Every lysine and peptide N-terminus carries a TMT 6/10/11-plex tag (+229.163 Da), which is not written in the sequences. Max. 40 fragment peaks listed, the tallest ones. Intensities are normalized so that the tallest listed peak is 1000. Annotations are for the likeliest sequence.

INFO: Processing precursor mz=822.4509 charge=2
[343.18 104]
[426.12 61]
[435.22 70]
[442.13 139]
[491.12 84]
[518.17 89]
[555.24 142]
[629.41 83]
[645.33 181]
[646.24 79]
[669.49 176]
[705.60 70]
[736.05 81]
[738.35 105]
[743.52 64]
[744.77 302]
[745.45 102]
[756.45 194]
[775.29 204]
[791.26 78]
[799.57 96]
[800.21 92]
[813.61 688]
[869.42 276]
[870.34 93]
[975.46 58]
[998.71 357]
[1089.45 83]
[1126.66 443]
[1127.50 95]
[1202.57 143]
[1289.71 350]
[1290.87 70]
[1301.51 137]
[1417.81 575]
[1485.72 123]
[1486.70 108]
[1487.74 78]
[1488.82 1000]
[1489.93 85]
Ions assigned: {"b11": 1488.82, "p-H2O++": 813.61, "b10": 1417.81, "b8": 1126.66, "b7": 998.71, "b9": 1289.71, "b6": 869.42, "y6": 775.29, "b5": 756.45, "b4": 669.49, "y10": 1202.57, "b3": 555.24, "y11": 1301.51, "b5-H2O": 738.35, "b1": 343.18, "b8 isotope": 1127.50, "y4": 518.17, "b11 isotope": 1489.93, "y9": 1089.45, "y5": 646.24, "b9 isotope": 1290.87, "y8": 975.46}
Hits:
  IVLNSIEQYQAH | high
Modifications: only the fixed ones; Molecular formula: C71[13C]4H119N18[15N]O22; Matched intensity: 74%; Bonds covered: 11 of 11; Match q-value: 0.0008; Precursor neutral mass: 1642.887 Da; Cleavage: one end was not made by the enzyme

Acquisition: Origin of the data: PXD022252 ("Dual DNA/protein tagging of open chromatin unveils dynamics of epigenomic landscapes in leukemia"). The sample under study is from Homo sapiens. Experimental condition: material: nuclear lysate; extract: streptavidin enrichment of biotin-tagged chromatin proteins. Protein digestion was performed with trypsin. How were the spectra acquired? On LTQ Orbitrap, using CID. MS2 resolution: low (0.5 m/z tolerance).